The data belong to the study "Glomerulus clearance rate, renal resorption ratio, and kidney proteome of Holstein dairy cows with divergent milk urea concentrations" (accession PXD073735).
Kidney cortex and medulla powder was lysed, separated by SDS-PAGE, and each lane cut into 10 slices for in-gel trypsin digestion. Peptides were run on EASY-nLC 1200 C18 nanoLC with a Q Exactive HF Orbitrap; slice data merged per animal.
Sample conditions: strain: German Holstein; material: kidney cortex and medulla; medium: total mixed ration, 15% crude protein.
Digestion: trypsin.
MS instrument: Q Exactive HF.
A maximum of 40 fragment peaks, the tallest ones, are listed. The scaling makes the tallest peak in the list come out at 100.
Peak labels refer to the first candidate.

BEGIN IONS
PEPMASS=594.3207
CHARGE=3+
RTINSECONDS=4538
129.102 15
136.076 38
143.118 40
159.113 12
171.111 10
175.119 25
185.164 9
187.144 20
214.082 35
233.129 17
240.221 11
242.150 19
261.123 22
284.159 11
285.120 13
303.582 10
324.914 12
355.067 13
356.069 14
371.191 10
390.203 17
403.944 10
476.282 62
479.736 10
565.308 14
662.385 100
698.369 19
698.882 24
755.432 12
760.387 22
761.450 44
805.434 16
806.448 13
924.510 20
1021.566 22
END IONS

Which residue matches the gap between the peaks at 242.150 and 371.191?
Peak-to-peak difference 129.041; matches glutamate (E), residue mass 129.043.

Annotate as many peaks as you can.
175.119 = y1 +R, 476.282 = y4 +TSL, 662.385 = y6 +SV, 761.450 = y7 +V, 924.510 = y8 +Y, 1021.566 = y9 +P, 242.150 = b2 +LQ, 371.191 = b3 +E, 760.387 = b6 +FEL, 233.129 = int(PY-CO), 261.123 = int(PY), 390.203 = int(FEL), 136.076 = imm(Y)

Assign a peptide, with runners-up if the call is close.
LQEFELPYVSVTSLR
Chance of being right: 0.99
Could also be: nothing close